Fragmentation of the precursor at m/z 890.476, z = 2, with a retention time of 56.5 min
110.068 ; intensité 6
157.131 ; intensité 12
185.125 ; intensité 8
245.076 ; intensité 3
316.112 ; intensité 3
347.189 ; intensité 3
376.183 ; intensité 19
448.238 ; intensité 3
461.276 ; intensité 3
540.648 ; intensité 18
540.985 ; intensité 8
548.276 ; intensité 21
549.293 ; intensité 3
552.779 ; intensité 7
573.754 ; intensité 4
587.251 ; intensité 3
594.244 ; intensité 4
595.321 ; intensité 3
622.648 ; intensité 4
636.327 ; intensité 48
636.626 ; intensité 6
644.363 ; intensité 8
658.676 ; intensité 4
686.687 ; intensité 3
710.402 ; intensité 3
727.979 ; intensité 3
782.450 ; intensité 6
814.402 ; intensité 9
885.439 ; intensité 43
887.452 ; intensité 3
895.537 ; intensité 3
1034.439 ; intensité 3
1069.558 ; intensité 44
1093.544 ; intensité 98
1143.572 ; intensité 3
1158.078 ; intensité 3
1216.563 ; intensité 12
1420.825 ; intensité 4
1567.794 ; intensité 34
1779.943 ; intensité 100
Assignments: y7+ (782.450) | y8+ +I (895.537) | y14+ (1567.794) | b10+ (1069.558) | precursor+ (1779.943)
Leading candidate: IVDEADELIAHNTIVK
Certainty: 0.50
Measured neutral mass: 1778.937 Da

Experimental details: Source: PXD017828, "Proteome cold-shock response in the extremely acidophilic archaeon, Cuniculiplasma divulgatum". Sample organism: Cuniculiplasma divulgatum. Sample conditions: strain: S5 (JCM 30642T); material: cells; medium: modified DSMZ medium 88. Peptides were generated by digestion with trypsin.